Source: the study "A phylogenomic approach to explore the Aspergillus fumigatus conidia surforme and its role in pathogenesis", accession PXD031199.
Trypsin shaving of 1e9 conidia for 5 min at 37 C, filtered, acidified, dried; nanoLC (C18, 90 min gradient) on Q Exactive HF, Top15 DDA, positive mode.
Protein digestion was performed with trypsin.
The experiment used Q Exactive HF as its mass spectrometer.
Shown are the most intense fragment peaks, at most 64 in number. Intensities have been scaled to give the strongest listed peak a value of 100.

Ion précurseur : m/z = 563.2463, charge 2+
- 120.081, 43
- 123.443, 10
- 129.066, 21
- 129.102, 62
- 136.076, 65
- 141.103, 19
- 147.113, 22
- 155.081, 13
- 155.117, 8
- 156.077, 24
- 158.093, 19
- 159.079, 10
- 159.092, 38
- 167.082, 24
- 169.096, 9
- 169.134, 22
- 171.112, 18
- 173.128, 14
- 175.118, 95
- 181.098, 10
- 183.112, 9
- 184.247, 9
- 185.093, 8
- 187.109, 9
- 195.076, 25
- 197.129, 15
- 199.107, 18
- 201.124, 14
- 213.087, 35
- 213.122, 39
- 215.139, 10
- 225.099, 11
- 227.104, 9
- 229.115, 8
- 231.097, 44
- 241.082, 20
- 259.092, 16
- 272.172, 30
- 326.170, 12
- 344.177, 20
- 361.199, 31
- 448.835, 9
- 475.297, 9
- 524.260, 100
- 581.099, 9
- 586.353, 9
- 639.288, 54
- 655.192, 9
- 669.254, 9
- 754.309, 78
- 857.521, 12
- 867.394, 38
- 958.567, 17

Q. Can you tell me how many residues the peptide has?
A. A total of 8 residues.

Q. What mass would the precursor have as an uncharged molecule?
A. Computed: 1124.478 Da. Method: (m/z − 1.00728) × 2.

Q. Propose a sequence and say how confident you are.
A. EEIDDYWR
Match confidence: 99%

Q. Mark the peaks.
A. {"524.260": "y3", "175.118": "y1", "754.309": "y5", "136.076": "Y immonium", "639.288": "y4", "231.097": "a2", "159.092": "W immonium", "867.394": "y6", "361.199": "y2", "344.177": "a3", "241.082": "b2-H2O", "158.093": "y1-NH3", "259.092": "b2"}

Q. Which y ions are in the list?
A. y1, y2, y3, y4, y5 and y6.

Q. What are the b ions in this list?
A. b2.